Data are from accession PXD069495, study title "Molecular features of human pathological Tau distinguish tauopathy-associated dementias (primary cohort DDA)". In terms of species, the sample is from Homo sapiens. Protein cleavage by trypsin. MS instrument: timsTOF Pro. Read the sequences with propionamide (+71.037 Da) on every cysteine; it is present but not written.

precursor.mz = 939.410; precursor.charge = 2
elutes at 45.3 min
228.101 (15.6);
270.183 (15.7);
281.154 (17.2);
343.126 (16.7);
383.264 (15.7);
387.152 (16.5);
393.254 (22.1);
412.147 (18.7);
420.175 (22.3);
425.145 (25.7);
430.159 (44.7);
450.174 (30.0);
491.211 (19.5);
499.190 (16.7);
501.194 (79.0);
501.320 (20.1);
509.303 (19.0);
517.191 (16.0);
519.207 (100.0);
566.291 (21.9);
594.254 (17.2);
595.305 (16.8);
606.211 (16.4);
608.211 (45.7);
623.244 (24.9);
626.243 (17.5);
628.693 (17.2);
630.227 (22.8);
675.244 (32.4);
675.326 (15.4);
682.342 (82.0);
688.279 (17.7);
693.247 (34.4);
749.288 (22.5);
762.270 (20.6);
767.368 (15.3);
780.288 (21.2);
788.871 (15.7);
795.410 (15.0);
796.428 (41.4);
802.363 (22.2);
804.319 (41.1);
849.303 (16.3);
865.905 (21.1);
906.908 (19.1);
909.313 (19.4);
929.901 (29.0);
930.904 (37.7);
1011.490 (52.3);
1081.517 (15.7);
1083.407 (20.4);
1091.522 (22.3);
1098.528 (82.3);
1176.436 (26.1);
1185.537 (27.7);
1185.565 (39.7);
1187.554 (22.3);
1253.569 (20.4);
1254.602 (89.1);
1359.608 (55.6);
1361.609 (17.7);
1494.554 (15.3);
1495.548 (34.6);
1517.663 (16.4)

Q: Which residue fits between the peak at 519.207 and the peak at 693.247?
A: Measured gap 174.040 versus residue mass 174.046: a match to cysteine (C) with propionamide.

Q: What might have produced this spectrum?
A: SSDASACSSSEISDSFVK [99%]

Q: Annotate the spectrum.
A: b4-H2O at 343.13, y3 at 393.25, b5-H2O at 430.16, a6 at 491.21, b6-H2O at 501.19, b6 at 519.21, y5 at 595.31, b7-H2O at 675.24, y6 at 682.34, b7 at 693.25, b8-H2O at 762.27, b8 at 780.29, y7 at 795.41, b9-H2O at 849.30, precursor-NH3++ at 930.90, y9 at 1011.49, y10-NH3 at 1081.52, b11 at 1083.41, y10 at 1098.53, y11 at 1185.57, y12 at 1359.61, y14 at 1517.66

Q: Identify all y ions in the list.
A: y3, y5, y6, y7, y9, y10, y11, y12 and y14.

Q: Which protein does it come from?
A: Isoform 6 of cAMP-dependent protein kinase catalytic subunit beta (PRKACB, P22694-6), residues 6 to 23.